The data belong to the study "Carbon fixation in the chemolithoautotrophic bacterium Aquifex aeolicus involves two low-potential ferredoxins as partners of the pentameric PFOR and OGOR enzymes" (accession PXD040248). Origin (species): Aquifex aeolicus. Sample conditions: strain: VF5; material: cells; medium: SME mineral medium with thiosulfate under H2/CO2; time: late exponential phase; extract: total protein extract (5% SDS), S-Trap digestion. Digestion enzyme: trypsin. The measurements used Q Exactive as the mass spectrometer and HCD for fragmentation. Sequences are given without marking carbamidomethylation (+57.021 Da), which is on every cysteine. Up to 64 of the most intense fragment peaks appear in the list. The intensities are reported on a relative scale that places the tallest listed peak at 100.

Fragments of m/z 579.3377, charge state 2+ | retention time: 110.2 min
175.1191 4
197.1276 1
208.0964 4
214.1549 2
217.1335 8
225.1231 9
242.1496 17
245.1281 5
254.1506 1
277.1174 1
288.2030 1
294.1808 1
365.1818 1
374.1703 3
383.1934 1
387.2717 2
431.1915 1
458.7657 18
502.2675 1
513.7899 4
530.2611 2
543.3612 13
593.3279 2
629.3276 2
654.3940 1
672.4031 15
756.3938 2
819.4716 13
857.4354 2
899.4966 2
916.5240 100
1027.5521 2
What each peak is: y8 = 916.5240, y8^2 = 458.7657, b2 = 242.1496, y6 = 672.4031, y7 = 819.4716, y5 = 543.3612, b2-17 = 225.1231, internal PF-28 = 217.1335, internal PF = 245.1281, y9-18^2 = 513.7899, y1 = 175.1191, internal PFE = 374.1703, y9-17 = 1027.5521, y3 = 387.2717, y8-17 = 899.4966, internal PFEGV = 530.2611, a2 = 214.1549, internal PFEGVV = 629.3276, y2 = 288.2030, internal PFEG = 431.1915, y6-18 = 654.3940, internal FE = 277.1174
Assignment: IQPFEGVVIR
How sure: 99%
Modifications: none; Chemical formula: C54H88N14O14; Calculated monoisotopic mass: 1156.6604 Da; Cleavages seen: 7 of 9; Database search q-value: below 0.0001; Taxon: Aquifex aeolicus; Precursor neutral mass: 1156.661 Da